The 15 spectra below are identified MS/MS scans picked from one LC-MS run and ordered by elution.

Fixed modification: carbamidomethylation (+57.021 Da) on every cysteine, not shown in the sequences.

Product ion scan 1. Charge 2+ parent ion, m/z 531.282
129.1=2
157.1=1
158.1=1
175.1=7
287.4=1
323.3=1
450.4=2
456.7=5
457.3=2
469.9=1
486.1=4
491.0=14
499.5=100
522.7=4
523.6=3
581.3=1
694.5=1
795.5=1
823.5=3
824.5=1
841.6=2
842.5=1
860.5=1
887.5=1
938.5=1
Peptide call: RAAM[Oxidation]QALER, probability 0.90
Share of listed intensity explained: 4%
Protein match: Acetyl-CoA carboxylase, putative (Tb08.10K10.720, Q57YR7)
Ion assignments:
y1+ +R: 175.1

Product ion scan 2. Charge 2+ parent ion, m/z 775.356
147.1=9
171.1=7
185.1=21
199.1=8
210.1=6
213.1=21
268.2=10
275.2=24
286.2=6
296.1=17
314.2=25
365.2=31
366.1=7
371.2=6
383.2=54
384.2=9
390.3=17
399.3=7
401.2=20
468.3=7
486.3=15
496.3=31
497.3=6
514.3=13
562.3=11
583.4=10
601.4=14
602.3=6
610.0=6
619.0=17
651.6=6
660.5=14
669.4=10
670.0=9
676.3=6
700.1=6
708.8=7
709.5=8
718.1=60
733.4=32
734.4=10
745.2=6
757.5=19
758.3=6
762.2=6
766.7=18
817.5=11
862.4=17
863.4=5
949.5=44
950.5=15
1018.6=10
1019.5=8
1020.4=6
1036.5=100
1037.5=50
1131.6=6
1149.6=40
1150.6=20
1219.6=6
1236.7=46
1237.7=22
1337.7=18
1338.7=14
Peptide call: DPTSLSSEGNGDDKK, probability 0.99
Share of listed intensity explained: 85%
Protein match: Uncharacterized protein (Tb06.28P18.1040, Q585M2)
Ion assignments:
y1+ +K: 147.1
y2+ +K: 275.2
y3+ +D: 390.3
y5+ +GD: 562.3
y6+ +N: 676.3
y7+ +G: 733.4
y8+ +E: 862.4
y9+ +S: 949.5
y10+ +S: 1036.5
y11+ +L: 1149.6
y12+ +S: 1236.7
y12++: 619.0
y13+ +T: 1337.7
y13++: 669.4
y14++ +P: 718.1
b2+ +DP: 213.1
b3+ +T: 314.2
b4+ +S: 401.2
b5+ +L: 514.3
b6+ +S: 601.4
b8+ +SE: 817.5
y10-H2O+: 1018.6
y11-H2O+: 1131.6
y12-NH3+: 1219.6
y12-H2O++: 610.0
y13-H2O++: 660.5
y14-H2O++: 708.8
b3-H2O+: 296.1
b4-H2O+: 383.2
b5-H2O+: 496.3
b6-H2O+: 583.4
a2+: 185.1
a3+: 286.2
a5+: 486.3
precursor-H2O++: 766.7
b4-H2O+ 13C: 384.2
b5-H2O+ 13C: 497.3
b6+ 13C: 602.3
y7+ 13C: 734.4
y8+ 13C: 863.4
y9+ 13C: 950.5
y10+ 13C: 1037.5
y11+ 13C: 1150.6
y12+ 13C: 1237.7
y13+ 13C: 1338.7

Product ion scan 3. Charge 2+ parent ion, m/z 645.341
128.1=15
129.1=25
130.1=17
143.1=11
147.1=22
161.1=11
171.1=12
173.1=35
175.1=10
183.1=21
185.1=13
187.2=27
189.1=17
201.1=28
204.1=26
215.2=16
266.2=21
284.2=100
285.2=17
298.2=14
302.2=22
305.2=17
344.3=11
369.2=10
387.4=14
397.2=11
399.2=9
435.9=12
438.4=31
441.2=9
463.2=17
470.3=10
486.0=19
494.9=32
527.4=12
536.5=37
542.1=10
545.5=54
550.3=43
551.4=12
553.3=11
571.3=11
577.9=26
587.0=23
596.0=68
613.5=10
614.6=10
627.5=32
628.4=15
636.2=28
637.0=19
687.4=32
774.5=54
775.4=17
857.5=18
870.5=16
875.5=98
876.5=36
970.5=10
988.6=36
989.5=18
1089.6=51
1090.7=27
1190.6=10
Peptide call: VTTLTSHSSATGK, probability 0.99
Share of listed intensity explained: 66%
Protein match: ATP-dependent RNA helicase (Tb10.6k15.3650, Q38AQ5)
Ion assignments:
y1+ +K: 147.1
y2+ +G: 204.1
y3+ +T: 305.2
y5+ +SA: 463.2
y6+ +S: 550.3
y7+ +H: 687.4
y7++: 344.3
y8+ +S: 774.5
y9+ +T: 875.5
y9++: 438.4
y10+ +L: 988.6
y10++: 494.9
y11+ +T: 1089.6
y11++: 545.5
y12+ +T: 1190.6
y12++: 596.0
b2+ +VT: 201.1
b3+ +T: 302.2
y1-H2O+: 129.1
y2-NH3+: 187.2
y9-H2O+: 857.5
y10-H2O+: 970.5
b2-H2O+: 183.1
b3-H2O+: 284.2
b4-H2O+: 397.2
a2+: 173.1
y6+ 13C: 551.4
y8+ 13C: 775.4
y9+ 13C: 876.5
y10+ 13C: 989.5
y11+ 13C: 1090.7

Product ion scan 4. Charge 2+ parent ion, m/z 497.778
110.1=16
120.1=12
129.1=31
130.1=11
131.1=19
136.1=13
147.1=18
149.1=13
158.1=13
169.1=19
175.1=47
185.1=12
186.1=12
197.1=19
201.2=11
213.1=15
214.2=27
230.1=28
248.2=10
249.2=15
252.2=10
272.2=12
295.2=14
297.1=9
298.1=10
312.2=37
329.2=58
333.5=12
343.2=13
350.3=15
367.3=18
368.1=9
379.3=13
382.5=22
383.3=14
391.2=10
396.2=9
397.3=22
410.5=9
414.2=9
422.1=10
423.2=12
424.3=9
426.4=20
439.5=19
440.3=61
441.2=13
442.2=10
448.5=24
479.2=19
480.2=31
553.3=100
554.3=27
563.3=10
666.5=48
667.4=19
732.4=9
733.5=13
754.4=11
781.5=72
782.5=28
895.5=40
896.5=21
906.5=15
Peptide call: VNDIIQHR, probability 0.99
Share of listed intensity explained: 53%
Protein match: Dynein heavy chain, putative (Tb03.27F10.490, Q57WX6)
Ion assignments:
y1+ +R: 175.1
y2+ +H: 312.2
y3+ +Q: 440.3
y4+ +I: 553.3
y5+ +I: 666.5
y6+ +D: 781.5
y6++: 391.2
y7+ +N: 895.5
y7++: 448.5
b2+ +VN: 214.2
b3+ +D: 329.2
y1-NH3+: 158.1
y2-NH3+: 295.2
y3-NH3+: 423.2
b2-NH3+: 197.1
imm H: 110.1
y3+ 13C: 441.2
y4+ 13C: 554.3
y5+ 13C: 667.4
y6+ 13C: 782.5
y7+ 13C: 896.5

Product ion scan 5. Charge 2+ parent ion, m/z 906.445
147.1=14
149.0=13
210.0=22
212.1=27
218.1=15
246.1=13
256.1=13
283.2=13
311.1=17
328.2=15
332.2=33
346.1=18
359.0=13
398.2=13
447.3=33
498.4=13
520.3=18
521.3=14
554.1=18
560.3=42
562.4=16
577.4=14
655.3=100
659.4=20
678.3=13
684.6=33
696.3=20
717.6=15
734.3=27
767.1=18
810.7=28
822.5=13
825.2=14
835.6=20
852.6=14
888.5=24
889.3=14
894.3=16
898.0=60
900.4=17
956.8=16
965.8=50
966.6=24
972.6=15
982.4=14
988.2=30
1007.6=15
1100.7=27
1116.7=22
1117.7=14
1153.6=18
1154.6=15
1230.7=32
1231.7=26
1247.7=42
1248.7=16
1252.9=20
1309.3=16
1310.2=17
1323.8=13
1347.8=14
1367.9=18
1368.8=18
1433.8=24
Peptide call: ETDVHNSELQVLDNAK, probability 0.99
Share of listed intensity explained: 33%
Protein match: Uncharacterized protein (30M24.175, Q586S4)
Ion assignments:
y1+ +K: 147.1
y2+ +A: 218.1
y3+ +N: 332.2
y4+ +D: 447.3
y5+ +L: 560.3
y6+ +V: 659.4
y8+ +LQ: 900.4
y10+ +SE: 1116.7
y11+ +N: 1230.7
y12+ +H: 1367.9
y12++: 684.6
b3+ +ETD: 346.1
b6+ +VHN: 696.3
b10+: 1153.6
b10++: 577.4
b3-H2O+: 328.2
b6-H2O+: 678.3
b12-H2O+: 1347.8
y10+ 13C: 1117.7
b10+ 13C: 1154.6
y11+ 13C: 1231.7
y12+ 13C: 1368.8

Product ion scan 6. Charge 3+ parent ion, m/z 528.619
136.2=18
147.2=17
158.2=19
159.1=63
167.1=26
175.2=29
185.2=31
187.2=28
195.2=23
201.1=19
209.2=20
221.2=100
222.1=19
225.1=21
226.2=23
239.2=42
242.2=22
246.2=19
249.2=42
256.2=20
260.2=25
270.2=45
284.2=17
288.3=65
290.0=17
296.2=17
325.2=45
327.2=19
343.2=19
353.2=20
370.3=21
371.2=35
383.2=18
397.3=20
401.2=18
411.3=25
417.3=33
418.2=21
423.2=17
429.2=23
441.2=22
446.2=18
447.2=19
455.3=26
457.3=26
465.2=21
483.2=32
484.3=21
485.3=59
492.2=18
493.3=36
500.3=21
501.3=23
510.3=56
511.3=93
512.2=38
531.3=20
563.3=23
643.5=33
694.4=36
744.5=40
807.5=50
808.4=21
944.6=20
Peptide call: THGDKTAETILELR, probability 0.99
Share of listed intensity explained: 27%
Protein match: DNA-directed DNA polymerase (Tb11.02.0770, Q386I5)
Ion assignments:
y1+ +R: 175.2
y2+ +L: 288.3
y3+ +E: 417.3
y3++: 209.2
y5+ +IL: 643.5
y6+ +T: 744.5
y8+ +AE: 944.6
b2+ +TH: 239.2
b3+ +G: 296.2
b4+ +D: 411.3
y1-NH3+: 158.2
b2-H2O+: 221.2
a4+: 383.2
y2-H2O+ or b5++: 270.2

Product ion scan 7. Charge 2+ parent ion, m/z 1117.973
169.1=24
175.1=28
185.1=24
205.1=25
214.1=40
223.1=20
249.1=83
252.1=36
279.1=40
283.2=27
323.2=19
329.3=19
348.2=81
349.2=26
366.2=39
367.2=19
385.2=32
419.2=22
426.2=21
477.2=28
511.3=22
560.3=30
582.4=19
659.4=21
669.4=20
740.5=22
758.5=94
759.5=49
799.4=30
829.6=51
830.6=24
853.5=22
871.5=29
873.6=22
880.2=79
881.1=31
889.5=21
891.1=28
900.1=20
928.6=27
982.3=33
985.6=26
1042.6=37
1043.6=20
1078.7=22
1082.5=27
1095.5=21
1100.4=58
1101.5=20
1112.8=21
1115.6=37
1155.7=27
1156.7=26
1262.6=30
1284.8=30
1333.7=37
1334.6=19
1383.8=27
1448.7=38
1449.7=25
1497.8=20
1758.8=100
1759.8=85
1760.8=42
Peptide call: TM[Oxidation]VEPGGVDAFSNDCTYAER, probability 0.90
Share of listed intensity explained: 33%
Protein match: DUF4460 domain-containing protein (Tb09.160.1280, Q38FQ8)
Ion assignments:
y1+ +R: 175.1
y6+: 799.4
y9+ +SND: 1115.6
y10+ +F: 1262.6
y11+ +A: 1333.7
y12+ +D: 1448.7
y16+: 1758.8
y16++: 880.2
b2+ +TM[Oxidation]: 249.1
b3+ +V: 348.2
b4+ +E: 477.2
y11+ 13C: 1334.6
y12+ 13C: 1449.7
y16+ 13C: 1759.8

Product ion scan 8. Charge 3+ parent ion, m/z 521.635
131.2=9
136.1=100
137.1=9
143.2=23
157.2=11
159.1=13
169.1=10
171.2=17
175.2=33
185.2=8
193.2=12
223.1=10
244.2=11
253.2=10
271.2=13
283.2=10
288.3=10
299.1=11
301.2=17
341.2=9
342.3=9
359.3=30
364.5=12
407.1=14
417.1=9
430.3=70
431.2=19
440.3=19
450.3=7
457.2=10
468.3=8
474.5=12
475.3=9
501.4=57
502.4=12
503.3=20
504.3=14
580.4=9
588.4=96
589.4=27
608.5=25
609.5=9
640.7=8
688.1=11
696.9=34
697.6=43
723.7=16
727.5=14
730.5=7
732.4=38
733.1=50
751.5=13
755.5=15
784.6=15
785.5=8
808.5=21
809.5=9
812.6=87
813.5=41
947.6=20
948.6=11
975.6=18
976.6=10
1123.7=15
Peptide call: VALRPAFGYSAAALR, probability 0.99
Share of listed intensity explained: 68%
Protein match: Uncharacterized protein (Tb11.47.0020, Q387C3)
Ion assignments:
y1+ +R: 175.2
y2+ +L: 288.3
y3+ +A: 359.3
y4+ +A: 430.3
y5+ +A: 501.4
y6+ +S: 588.4
y7+ +Y: 751.5
y8+ +G: 808.5
y11+ +PAF: 1123.7
y12++ +R: 640.7
y13++ +L: 696.9
y14++ +A: 732.4
b2+ +VA: 171.2
b4+ +LR: 440.3
b6+ +PA: 608.5
b7+ +F: 755.5
b8+ +G: 812.6
b8++: 407.1
b9+ +Y: 975.6
y1-H2O+: 157.2
y2-NH3+: 271.2
y13-H2O++: 688.1
a2+: 143.2
a6+: 580.4
imm Y: 136.1
y4+ 13C: 431.2
y5+ 13C: 502.4
y6+ 13C: 589.4
b6+ 13C: 609.5
y8+ 13C: 809.5
b8+ 13C: 813.5
b9+ 13C: 976.6

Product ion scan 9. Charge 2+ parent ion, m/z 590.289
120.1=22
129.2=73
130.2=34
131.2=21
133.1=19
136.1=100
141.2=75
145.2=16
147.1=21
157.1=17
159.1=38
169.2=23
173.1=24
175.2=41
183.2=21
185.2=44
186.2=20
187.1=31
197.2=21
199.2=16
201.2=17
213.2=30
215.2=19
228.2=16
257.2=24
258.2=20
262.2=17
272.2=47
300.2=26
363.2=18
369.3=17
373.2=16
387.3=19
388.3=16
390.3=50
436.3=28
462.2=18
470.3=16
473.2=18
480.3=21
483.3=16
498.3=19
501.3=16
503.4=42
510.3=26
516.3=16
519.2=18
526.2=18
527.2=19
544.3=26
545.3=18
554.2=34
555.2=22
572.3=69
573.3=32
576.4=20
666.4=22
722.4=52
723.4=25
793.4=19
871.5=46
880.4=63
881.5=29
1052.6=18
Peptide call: IWSAPDFTDK, probability 0.99
Share of listed intensity explained: 28%
Protein match: Uncharacterized protein (Tb06.4M18.770, Q584S1)
Ion assignments:
y1+ +K: 147.1
y2+ +D: 262.2
y3+ +T: 363.2
y4+ +F: 510.3
y6+ +PD: 722.4
y7+ +A: 793.4
y8+ +S: 880.4
b2+ +IW: 300.2
b3+ +S: 387.3
y1-H2O+: 129.2
b3-H2O+: 369.3
a2+: 272.2
imm F: 120.1
imm W: 159.1
y6+ 13C: 723.4
y8+ 13C: 881.5

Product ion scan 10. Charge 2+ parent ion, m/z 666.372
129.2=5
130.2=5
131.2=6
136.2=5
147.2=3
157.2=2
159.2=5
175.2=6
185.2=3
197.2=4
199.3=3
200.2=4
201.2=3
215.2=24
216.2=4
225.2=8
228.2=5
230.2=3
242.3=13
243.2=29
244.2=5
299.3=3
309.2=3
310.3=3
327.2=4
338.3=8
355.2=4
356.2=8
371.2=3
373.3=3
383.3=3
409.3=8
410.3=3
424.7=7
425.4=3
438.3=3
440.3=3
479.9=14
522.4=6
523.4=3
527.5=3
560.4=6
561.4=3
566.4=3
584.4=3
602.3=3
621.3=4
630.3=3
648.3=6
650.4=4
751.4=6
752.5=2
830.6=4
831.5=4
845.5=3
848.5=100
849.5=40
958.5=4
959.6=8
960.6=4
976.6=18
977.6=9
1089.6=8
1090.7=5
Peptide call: ELLQPTQISFR, probability 0.99
Share of listed intensity explained: 68%
Protein match: G domain-containing protein (Tb08.26A17.870, Q57XB3)
Ion assignments:
y1+ +R: 175.2
y3+ +SF: 409.3
y4+ +I: 522.4
y5+ +Q: 650.4
y6+ +T: 751.4
y7+ +P: 848.5
y8+ +Q: 976.6
y9+ +L: 1089.6
b2+ +EL: 243.2
b3+ +L: 356.2
y1-H2O+: 157.2
y7-H2O+: 830.6
y8-H2O+: 958.5
y8-NH3+: 959.6
y8-H2O++: 479.9
b2-H2O+: 225.2
b3-H2O+: 338.3
a2+: 215.2
y3+ 13C: 410.3
y4+ 13C: 523.4
y6+ 13C: 752.5
y7+ 13C: 849.5
y8-NH3+ 13C: 960.6
y8+ 13C: 977.6
y9+ 13C: 1090.7

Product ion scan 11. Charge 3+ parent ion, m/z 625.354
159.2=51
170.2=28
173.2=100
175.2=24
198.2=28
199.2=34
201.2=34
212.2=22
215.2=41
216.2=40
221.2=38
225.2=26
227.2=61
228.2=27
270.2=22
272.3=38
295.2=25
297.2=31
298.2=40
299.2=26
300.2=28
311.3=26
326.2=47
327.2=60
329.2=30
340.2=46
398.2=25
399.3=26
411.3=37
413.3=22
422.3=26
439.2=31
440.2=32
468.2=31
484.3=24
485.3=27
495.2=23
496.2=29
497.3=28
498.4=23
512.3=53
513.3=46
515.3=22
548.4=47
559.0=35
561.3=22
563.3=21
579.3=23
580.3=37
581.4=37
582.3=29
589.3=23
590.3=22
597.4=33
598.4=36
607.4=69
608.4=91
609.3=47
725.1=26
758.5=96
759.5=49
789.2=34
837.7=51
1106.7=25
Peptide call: SLPELVEGYKPLPLYR, probability 0.90
Share of listed intensity explained: 30%
Protein match: Uncharacterized protein (Tb10.6k15.3040, Q38AK3)
Ion assignments:
y1+ +R: 175.2
y4+ +PLY: 548.4
y6+ +PL: 758.5
y9+ +GYK: 1106.7
y13++: 789.2
y14++ +P: 837.7
b2+ +SL: 201.2
b3+ +P: 298.2
b8++: 413.3
b9++ +Y: 495.2
b10++ +K: 559.0
b11++ +P: 607.4
a2+: 173.2
a3+: 270.2
a4+: 399.3
y6+ 13C: 759.5

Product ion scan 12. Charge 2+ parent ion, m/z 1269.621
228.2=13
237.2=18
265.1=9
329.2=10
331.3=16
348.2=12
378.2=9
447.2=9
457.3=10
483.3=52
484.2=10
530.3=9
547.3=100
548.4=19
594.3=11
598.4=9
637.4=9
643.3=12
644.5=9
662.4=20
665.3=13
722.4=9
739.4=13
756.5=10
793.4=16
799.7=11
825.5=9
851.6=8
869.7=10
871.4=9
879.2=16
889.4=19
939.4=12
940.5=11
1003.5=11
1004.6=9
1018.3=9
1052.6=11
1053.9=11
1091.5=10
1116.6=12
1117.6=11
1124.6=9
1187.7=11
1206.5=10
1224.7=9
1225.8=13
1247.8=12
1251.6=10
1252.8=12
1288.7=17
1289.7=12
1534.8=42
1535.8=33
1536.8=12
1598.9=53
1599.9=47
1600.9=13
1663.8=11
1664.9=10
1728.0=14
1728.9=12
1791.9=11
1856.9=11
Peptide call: TYLSFAGAEPNVTALNGAVDPM[Oxidation]QR, probability 0.90
Share of listed intensity explained: 48%
Protein match: Uncharacterized protein (Tb11.47.0020, Q387C3)
Ion assignments:
y4+: 547.3
y5+ +D: 662.4
y8+ +GAV: 889.4
y9+ +N: 1003.5
y10+ +L: 1116.6
y11+ +A: 1187.7
y12+ +T: 1288.7
y15+ +PNV: 1598.9
y16+ +E: 1728.0
b2+ +TY: 265.1
b3+ +L: 378.2
b9+: 940.5
y4-NH3+: 530.3
y8-H2O+: 871.4
b4-H2O+: 447.2
b5-H2O+: 594.3
b6-H2O+: 665.3
b7-H2O+: 722.4
b8-H2O+: 793.4
a2+: 237.2
y4+ 13C: 548.4
y9+ 13C: 1004.6
y12+ 13C: 1289.7
y15+ 13C: 1599.9
y16+ 13C: 1728.9

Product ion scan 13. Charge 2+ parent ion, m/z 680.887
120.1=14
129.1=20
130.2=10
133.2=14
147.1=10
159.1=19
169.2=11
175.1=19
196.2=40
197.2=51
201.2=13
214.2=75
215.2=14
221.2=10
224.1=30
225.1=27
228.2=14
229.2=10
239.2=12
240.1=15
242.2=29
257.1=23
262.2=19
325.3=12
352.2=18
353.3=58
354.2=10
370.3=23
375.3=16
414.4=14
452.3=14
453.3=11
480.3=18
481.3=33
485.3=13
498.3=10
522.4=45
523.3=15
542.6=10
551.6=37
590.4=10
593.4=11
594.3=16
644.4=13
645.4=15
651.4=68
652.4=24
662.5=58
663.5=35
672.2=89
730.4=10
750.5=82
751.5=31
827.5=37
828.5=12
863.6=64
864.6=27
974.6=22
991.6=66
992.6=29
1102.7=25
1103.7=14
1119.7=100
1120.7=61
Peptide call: QIQQLVEFLSR, probability 0.99
Share of listed intensity explained: 65%
Protein match: Uncharacterized protein (Tb05.27M3.474, Q57Z60)
Ion assignments:
y1+ +R: 175.1
y2+ +S: 262.2
y3+ +L: 375.3
y4+ +F: 522.4
y5+ +E: 651.4
y6+ +V: 750.5
y7+ +L: 863.6
y8+ +Q: 991.6
y9+ +Q: 1119.7
b2+ +QI: 242.2
b3+ +Q: 370.3
b4+ +Q: 498.3
y8-NH3+: 974.6
y9-NH3+: 1102.7
b2-H2O+: 224.1
b3-H2O+: 352.2
b3-NH3+: 353.3
b4-H2O+: 480.3
b4-NH3+: 481.3
b5-H2O+: 593.4
b5-NH3+: 594.3
a2+: 214.2
precursor-H2O++: 672.2
imm F: 120.1
b3-NH3+ 13C: 354.2
y4+ 13C: 523.3
y5+ 13C: 652.4
y6+ 13C: 751.5
y7+ 13C: 864.6
y8+ 13C: 992.6
y9-NH3+ 13C: 1103.7
y9+ 13C: 1120.7

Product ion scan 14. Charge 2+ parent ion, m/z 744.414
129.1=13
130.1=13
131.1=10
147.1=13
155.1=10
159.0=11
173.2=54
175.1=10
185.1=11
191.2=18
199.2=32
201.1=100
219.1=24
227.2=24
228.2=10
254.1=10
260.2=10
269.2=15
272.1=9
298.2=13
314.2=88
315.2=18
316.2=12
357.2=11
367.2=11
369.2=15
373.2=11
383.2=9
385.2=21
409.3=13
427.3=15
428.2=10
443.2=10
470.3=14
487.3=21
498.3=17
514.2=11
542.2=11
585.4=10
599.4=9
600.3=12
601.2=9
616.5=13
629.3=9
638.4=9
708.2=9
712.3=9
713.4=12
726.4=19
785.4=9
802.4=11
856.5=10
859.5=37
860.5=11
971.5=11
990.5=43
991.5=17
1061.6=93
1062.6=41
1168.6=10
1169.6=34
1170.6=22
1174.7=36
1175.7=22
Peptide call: SLLIAMDGAENLLK, probability 0.99
Share of listed intensity explained: 57%
Protein match: RNA-editing complex protein MP100 (Tb07.27M11.120, Q57WU3)
Ion assignments:
y1+ +K: 147.1
y2+ +L: 260.2
y3+ +L: 373.2
y4+ +N: 487.3
y5+ +E: 616.5
y8+ +DGA: 859.5
y9+ +M: 990.5
y10+ +A: 1061.6
y11+ +I: 1174.7
b2+ +SL: 201.1
b3+ +L: 314.2
b4+ +I: 427.3
b5+ +A: 498.3
b6+ +M: 629.3
y1-H2O+: 129.1
b4-H2O+: 409.3
a2+: 173.2
y4-NH3+ or a5+: 470.3
b7-H2O+ or y7-H2O+: 726.4
y8+ 13C: 860.5
y9+ 13C: 991.5
y10+ 13C: 1062.6
y11+ 13C: 1175.7

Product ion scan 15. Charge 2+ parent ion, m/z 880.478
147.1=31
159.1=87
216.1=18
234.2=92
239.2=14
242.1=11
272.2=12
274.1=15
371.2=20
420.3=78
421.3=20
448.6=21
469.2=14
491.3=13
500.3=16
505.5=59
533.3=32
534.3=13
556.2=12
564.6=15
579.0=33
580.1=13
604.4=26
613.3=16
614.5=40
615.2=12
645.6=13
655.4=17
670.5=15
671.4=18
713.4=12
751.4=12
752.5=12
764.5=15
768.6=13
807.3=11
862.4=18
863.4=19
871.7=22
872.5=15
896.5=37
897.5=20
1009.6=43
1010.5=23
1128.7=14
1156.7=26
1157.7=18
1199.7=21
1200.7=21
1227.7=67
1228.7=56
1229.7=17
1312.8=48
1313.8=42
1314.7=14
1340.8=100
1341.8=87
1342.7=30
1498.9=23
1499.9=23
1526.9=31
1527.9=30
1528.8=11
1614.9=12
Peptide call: VRDELGPELFALWSK, probability 0.99
Share of listed intensity explained: 70%
Protein match: Uncharacterized protein (Tb09.211.2430, Q38DR3)
Ion assignments:
y1+ +K: 147.1
y2+ +S: 234.2
y3+ +W: 420.3
y4+ +L: 533.3
y5+ +A: 604.4
y6+ +F: 751.4
b3+ +VRD: 371.2
b4+ +E: 500.3
b5+ +L: 613.3
b6+ +G: 670.5
b8+ +PE: 896.5
b9+ +L: 1009.6
b9++: 505.5
b10+ +F: 1156.7
b10++: 579.0
b11+ +A: 1227.7
b11++: 614.5
b12+ +L: 1340.8
b13+ +W: 1526.9
y2-H2O+: 216.1
b2-NH3+: 239.2
a10+: 1128.7
a11+: 1199.7
a13+: 1498.9
precursor-H2O++: 871.7
imm W: 159.1
y3+ 13C: 421.3
y4+ 13C: 534.3
b8+ 13C: 897.5
b9+ 13C: 1010.5
b10+ 13C: 1157.7
b11+ 13C: 1228.7
b12+ 13C: 1341.8
b13+ 13C: 1527.9

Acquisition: In terms of species, the sample is from Trypanosoma brucei. Biotin labelling (100 µM, 20 min), mitochondrial isolation, streptavidin bead pulldown, SDS-aided on-bead precipitation and trypsin digestion; nano-LC on a 65 cm CSH C18 column, Orbitrap Fusion Lumos, DDA with HCD and ion trap MS2. Sample details: strain: procyclic form 29-13; material: mitochondrial extract; extract: streptavidin pulldown of biotinylated proteins; genotype: RESC6-TurboID, RESC14 RNAi. Protease: trypsin. How were the spectra acquired? On Orbitrap Fusion Lumos, using HCD. Expect fragment mass errors of up to 0.5 m/z.